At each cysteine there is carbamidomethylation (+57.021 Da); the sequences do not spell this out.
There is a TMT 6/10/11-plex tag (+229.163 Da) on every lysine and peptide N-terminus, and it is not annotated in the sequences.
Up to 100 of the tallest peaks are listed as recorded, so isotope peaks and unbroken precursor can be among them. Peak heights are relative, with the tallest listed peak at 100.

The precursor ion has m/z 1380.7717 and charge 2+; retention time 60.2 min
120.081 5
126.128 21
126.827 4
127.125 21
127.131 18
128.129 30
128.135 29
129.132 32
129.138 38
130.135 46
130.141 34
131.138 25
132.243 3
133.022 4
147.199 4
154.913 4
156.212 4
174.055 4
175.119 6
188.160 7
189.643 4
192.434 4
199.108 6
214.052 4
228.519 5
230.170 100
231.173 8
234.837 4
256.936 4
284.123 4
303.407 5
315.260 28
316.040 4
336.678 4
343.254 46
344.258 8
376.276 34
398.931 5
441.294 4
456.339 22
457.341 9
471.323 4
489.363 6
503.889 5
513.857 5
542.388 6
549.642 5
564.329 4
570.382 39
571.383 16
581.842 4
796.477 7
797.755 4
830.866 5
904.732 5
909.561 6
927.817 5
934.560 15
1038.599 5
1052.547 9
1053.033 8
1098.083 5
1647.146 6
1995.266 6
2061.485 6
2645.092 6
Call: LLNPEIEAEQILM[+15.9949]SPNSFIK
Conf.: 0.90
Elemental formula: C119[13C]8H208N26[15N]2O37S | Monoisotopic mass: 2759.5185 Da | Matched intensity: 78% | Bonds covered: 9 of 19 | From protein: Nuclear pore membrane glycoprotein 210 (Nup210, Q9QY81) | Neutral mass: 2759.529 Da
Annotation: tag ion at 230.170; b1 at 343.254; reporter at 130.135; b3 at 570.382; reporter at 129.138; y1 at 376.276; reporter at 130.141; reporter at 129.132; reporter at 128.129; reporter at 128.135; a1 at 315.260; reporter at 131.138; b2 at 456.339; reporter at 127.125; reporter at 126.128; reporter at 127.131; b3+i at 571.383; y6 at 934.560; b2+i at 457.341; tag ion+i at 231.173; b1+i at 344.258; b5 at 796.477; y2 at 489.363; b6 at 909.561; a3 at 542.388; imm(F) at 120.081; b7 at 1038.599

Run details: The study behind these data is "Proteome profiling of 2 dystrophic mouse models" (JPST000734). Source organism: Mus musculus. Sample details: strain: C57BL/6 background; material: tibialis anterior muscle; health: mixed: healthy and Duchenne muscular dystrophy models; time: 80 weeks of age; multiplexed genotypes: wild type, mdx, mdx52 (3 mice each); fraction: IEF fraction 38. For digestion, trypsin was used. Mass spectrometer Q Exactive, fragmentation HCD.